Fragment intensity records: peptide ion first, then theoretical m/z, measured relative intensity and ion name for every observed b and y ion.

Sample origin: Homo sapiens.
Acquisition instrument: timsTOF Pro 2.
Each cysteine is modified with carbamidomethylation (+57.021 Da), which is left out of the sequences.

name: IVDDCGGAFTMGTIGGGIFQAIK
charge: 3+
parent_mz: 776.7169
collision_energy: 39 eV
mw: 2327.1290
mzs: [331.234,443.214,606.361,660.266,697.379,717.287,719.445,776.466,788.324,833.488,890.509,935.393,1003.594,1036.440,1104.641,1161.663,1167.481,1292.703]
intensities: [258,305,521,71,137,132,318,148,313,313,999,211,143,123,203,250,305,252]
ion: ["y3","b4","y5","b6","y14^2","b7","y6","y7","b8","y8","y9","b9","y10","b10","y11","y12","b11","y13"]

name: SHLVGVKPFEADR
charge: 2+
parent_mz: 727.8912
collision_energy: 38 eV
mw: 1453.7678
mzs: [338.182,361.183,437.251,593.341,721.436,734.347,862.442,961.510,1018.532,1117.600,1230.684]
intensities: [999,562,873,602,509,509,390,542,622,741,66]
ion: ["b3","y3","b4","b6","b7","y6","y7","y8","y9","y10","y11"]

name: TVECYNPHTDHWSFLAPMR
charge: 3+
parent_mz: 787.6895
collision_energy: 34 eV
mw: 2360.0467
mzs: [330.166,403.212,490.197,587.333,653.260,677.778,680.827,734.402,749.356,767.303,770.817,797.883,821.434,854.904,936.436,979.928,1001.415,1016.451,1080.973,1144.572]
intensities: [819,507,430,512,282,420,200,471,753,236,789,989,579,640,999,589,138,738,415,374]
ion: ["b3","y3","b4","y5","b5","b11^2","y11^2","y6","y12^2","b6","b12^2","y13^2","y7","y14^2","y15^2","b16^2","b8","y16^2","y17^2","y9"]

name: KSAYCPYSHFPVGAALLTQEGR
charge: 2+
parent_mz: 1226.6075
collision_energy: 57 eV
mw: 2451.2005
mzs: [361.183,489.242,590.289,887.495,958.532,1015.553,1211.674,1358.743]
intensities: [790,705,666,999,263,472,689,201]
ion: ["y3","y4","y5","y8","y9","y10","y12","y13"]

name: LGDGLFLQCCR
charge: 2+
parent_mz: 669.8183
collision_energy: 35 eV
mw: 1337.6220
mzs: [286.140,343.161,456.245,495.180,603.314,623.239,716.398,736.323,844.456,883.391,996.475,1053.497,1164.518,1168.524,1225.545]
intensities: [455,446,417,617,383,999,468,753,349,863,855,391,208,400,463]
ion: ["b3","b4","b5","y3","b6","y4","b7","y5","b8","y6","y7","y8","b10","y9","y10"]

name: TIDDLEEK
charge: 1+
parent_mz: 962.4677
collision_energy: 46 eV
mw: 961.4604
mzs: [405.198,445.193,518.282,558.277,633.309,687.320,748.336,816.362]
intensities: [617,537,731,369,577,999,804,825]
ion: ["y3","b4","y4","b5","y5","b6","y6","b7"]

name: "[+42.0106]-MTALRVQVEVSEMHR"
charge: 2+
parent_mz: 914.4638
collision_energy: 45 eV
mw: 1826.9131
mzs: [443.218,572.261,615.328,714.397,842.455,986.472,1114.531,1213.599]
intensities: [962,999,562,775,890,401,708,650]
ion: ["y3","y4","b5","b6","b7","y8","y9","y10"]

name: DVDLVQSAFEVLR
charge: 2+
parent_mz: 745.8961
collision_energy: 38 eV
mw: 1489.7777
mzs: [330.130,443.214,516.314,542.282,663.382,734.420,821.452,949.510,1048.579,1161.663,1276.690]
intensities: [993,476,999,253,588,717,740,317,876,335,364]
ion: ["b3","b4","y4","b5","y5","y6","y7","y8","y9","y10","y11"]

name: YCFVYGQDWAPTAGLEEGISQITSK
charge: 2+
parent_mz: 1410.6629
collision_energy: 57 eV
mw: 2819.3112
mzs: [335.193,471.170,663.367,733.301,790.323,833.473,918.381,1033.408,1261.663,1332.701,1530.801]
intensities: [516,114,467,451,478,369,49,711,369,999,456]
ion: ["y3","b3","y6","b5","b6","y8","b7","b8","y12","y13","y15"]

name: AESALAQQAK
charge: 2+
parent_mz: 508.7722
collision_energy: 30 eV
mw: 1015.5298
mzs: [346.208,474.267,545.304,658.388,729.425,816.457]
intensities: [999,900,446,776,933,405]
ion: ["y3","y4","y5","y6","y7","y8"]